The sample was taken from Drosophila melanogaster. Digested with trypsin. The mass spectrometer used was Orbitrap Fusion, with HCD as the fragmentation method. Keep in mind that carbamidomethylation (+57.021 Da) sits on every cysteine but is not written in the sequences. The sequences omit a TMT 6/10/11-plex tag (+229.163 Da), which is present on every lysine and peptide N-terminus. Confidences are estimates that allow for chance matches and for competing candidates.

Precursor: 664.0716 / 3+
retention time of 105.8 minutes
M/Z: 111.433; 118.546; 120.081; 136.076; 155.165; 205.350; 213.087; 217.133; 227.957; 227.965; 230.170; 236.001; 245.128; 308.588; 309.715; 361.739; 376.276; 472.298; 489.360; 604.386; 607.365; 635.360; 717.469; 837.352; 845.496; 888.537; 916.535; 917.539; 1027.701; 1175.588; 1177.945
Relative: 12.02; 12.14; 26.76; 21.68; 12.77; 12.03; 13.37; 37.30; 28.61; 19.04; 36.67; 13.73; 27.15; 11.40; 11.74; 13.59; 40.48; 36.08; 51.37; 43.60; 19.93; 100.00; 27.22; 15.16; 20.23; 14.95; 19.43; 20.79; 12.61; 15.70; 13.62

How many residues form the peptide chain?
13 residues in total.

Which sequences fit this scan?
ELYPIALPFLDIK
Estimated confidence: 0.99

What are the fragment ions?
376.276 = y1; 489.360 = y2; 604.386 = y3; 717.469 = y4; 472.298 = b2; 635.360 = b3; 845.496 = b5; 916.535 = b6; 607.365 = a3; 888.537 = a6; 217.133 = int PF-CO; 245.128 = int PF; 120.081 = imm. F; 136.076 = imm. Y; 230.170 = tag ion; 917.539 = b6 isotope

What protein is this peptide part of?
Insulin-degrading enzyme (Ide, P22817), residues 970 to 982.

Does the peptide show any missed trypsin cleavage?
None present.

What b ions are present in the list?
b2, b3, b5 and b6.